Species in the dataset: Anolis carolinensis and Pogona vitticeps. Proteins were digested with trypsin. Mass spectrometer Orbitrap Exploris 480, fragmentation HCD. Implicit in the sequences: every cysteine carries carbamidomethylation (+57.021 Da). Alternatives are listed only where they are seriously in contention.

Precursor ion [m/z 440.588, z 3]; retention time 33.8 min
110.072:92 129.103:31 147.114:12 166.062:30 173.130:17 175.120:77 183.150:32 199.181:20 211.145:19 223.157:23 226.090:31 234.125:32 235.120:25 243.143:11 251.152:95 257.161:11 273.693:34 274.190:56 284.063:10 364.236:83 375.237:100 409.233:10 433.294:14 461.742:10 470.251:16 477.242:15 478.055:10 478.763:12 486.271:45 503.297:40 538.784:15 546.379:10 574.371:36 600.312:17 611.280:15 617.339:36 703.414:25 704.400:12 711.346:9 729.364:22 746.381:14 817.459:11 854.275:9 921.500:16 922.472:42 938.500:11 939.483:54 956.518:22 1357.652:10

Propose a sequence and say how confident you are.
ILHPLENQTVR, probable, 90% or IHLPLENQTVR, unlikely, 10%
Two adjacent residues could be the other way round.

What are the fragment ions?
| m/z | ion |
|---|---|
| 175.120 | y1 +R |
| 274.190 | y2 +V |
| 375.237 | y3 +T |
| 503.297 | y4 +Q |
| 617.339 | y5 +N |
| 746.381 | y6 +E |
| 956.518 | y8 +PL |
| 478.763 | y8 2+ |
| 364.236 | b3 +ILH |
| 574.371 | b5 +PL |
| 703.414 | b6 +E |
| 817.459 | b7 +N |
| 409.233 | b7 2+ |
| 257.161 | y2-NH3 |
| 486.271 | y4-NH3 |
| 243.143 | y4-H2O 2+ |
| 600.312 | y5-NH3 |
| 938.500 | y8-H2O |
| 939.483 | y8-NH3 |
| 470.251 | y8-NH3 2+ |
| 538.784 | y9-NH3 2+ |
| 199.181 | a2 |
| 546.379 | a5 |
| 183.150 | int(PL-CO) |
| 211.145 | int(PL) |
| 223.157 | int(LH-CO) |
| 235.120 | int(HP) |
| 251.152 | int(LH) |
| 110.072 | imm. H |